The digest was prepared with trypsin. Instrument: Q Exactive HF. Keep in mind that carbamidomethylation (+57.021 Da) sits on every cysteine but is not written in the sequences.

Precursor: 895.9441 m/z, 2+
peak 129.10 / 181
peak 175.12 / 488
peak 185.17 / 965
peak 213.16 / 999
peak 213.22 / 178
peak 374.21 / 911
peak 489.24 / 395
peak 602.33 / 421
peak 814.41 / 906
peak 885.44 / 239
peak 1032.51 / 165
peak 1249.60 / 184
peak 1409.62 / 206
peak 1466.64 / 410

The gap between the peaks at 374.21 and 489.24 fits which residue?
The two peaks differ by 115.03; this matches asparagine (N) with deamidation, residue mass 115.03.

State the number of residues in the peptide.
Length: 17 residues.

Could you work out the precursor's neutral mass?
The calculation (m/z − 1.00728) × 2 returns 1789.874 Da.

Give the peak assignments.
y1: 175.12
y4: 374.21
y5: 489.24
y6: 602.33
y8: 814.41
y9: 885.44
y10: 1032.51
b2: 213.16
a2: 185.17

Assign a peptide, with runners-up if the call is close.
#1 IVIGCDTFAPDIN[Deamidated]GAAR | high

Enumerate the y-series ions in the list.
y1, y4, y5, y6, y8, y9 and y10.

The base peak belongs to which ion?
The ion at m/z 213.16 is b2, corresponding to the first 2 residues (IV), charge 1+.